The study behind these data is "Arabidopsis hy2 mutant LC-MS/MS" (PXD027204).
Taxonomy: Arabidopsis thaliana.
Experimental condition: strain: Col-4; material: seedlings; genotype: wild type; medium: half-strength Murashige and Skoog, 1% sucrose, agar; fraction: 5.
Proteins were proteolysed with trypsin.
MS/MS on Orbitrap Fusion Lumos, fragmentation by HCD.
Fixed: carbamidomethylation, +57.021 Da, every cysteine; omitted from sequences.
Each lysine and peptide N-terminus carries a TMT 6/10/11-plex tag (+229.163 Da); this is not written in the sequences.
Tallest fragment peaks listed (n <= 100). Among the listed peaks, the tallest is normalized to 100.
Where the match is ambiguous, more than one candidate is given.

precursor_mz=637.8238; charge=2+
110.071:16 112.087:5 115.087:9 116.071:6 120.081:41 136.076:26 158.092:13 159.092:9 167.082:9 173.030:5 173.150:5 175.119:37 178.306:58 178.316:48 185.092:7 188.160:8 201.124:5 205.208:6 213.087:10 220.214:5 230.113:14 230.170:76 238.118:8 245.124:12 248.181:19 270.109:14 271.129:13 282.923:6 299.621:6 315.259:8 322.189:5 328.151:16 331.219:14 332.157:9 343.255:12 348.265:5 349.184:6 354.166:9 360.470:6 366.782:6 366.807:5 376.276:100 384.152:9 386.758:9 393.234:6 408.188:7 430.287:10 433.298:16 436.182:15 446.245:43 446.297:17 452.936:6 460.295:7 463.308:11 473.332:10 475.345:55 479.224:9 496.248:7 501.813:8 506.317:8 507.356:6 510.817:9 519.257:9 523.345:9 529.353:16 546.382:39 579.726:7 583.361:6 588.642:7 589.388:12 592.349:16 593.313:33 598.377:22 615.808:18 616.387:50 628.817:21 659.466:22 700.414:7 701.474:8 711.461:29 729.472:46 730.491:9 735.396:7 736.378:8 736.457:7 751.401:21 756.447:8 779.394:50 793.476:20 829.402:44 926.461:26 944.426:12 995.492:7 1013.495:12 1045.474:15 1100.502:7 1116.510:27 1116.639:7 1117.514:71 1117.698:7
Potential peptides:
1. TDFWFSSR (very high)
Molecular formula: C57[13C]4H84N13[15N]O16; Theoretical neutral mass: 1273.6294 Da; Precursor error: +2.8 ppm; Intensity explained: 30%; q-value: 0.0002; Organism: Arabidopsis thaliana; Stretches of unproven order: none
Identified fragments: 175.119 -> y1; 349.184 -> y3; 496.248 -> y4; 829.402 -> y6; 944.426 -> y7; 331.219 -> b1; 446.245 -> b2; 593.313 -> b3; 779.394 -> b4; 926.461 -> b5; 1013.495 -> b6; 158.092 -> y1-NH3; 245.124 -> y2-NH3; 332.157 -> y3-NH3; 479.224 -> y4-NH3; 995.492 -> b6-H2O; 751.401 -> a4; 628.817 -> precursor-H2O(2+); 112.087 -> R-NH3 immonium; 120.081 -> F immonium; 159.092 -> W immonium; 230.170 -> tag ion